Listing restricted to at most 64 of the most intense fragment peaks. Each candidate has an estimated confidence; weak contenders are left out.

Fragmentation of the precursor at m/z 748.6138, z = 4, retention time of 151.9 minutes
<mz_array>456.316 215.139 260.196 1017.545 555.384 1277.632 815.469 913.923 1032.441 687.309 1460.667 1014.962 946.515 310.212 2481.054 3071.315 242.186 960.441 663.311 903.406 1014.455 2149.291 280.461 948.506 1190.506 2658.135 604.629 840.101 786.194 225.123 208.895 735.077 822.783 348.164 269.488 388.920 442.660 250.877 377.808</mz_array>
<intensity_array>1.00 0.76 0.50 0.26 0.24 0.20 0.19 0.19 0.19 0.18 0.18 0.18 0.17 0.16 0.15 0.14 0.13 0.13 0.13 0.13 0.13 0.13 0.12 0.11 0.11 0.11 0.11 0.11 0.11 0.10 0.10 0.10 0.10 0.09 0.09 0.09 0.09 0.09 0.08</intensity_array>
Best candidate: ELFESDLDRIMEHVEMAMEMVPVLK (prob. 0.90)
PTMs: none; Formula: C130H211N31O41S4; Mass error: -0.0 ppm; Organism: Sparus aurata; Order not shown by the fragments: E1-V14, E15-M16, E19-M20, P22-V23, L24-K25
Peaks accounted for:
y4	456.32
a2	215.14
y2	260.20
y9	1017.55
y5	555.38
y11	1277.63
y7	815.47
b15-NH3^2+	913.92
b12-H2O	1460.67
b17-NH3^2+	1014.96
y8	946.52
int. PVL	310.21
y2-H2O	242.19
b17-H2O^2+	1014.46
b2-H2O	225.12

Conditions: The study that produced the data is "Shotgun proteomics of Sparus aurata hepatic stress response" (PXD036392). Derived from Sparus aurata. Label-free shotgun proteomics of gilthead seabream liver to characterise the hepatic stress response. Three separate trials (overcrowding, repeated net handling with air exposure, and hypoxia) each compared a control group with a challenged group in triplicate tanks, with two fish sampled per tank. Protein digestion was performed with trypsin. Mass spectrometer: Q Exactive.